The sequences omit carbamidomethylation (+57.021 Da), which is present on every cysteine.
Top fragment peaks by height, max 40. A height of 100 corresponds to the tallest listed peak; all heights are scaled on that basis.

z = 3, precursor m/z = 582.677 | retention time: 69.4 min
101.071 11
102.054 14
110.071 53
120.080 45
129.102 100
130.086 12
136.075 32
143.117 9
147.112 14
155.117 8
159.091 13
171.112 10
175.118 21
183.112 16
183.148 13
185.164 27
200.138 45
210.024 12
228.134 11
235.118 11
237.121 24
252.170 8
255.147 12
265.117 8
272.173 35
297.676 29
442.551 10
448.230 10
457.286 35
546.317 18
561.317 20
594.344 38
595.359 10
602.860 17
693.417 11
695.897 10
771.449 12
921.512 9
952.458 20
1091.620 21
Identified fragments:
110.07  Imm-H
200.14  a2+
594.34  y5+
457.29  y4+
272.17  y2+
297.68  y5++
1091.62  y10+
175.12  y1+
546.32  y10++
602.86  y11++
159.09  Imm-W
255.15  y2-NH3+
693.42  y6+
228.13  b2+
695.90  y12++
171.11  internal IG
143.12  internal IG-CO
921.51  y8+
Putative IDs:
#1 NLKWIGLDLVHGKPR (0.99)
Mods: none; Molecular formula: C81H132N24O19; Share of listed intensity explained: 48%; Cleavages seen: 10 of 14; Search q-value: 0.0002; From protein: T-complex protein 1 subunit alpha (Tcp1, P11983); Organism: Mus musculus; Order taken from the database: N1-L2, G6-L7, D8-L9, G12-K13

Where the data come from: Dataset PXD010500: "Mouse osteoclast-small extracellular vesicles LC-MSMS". Sample: Mus musculus. Enzyme used for proteolysis: trypsin. MS/MS acquired on Q Exactive.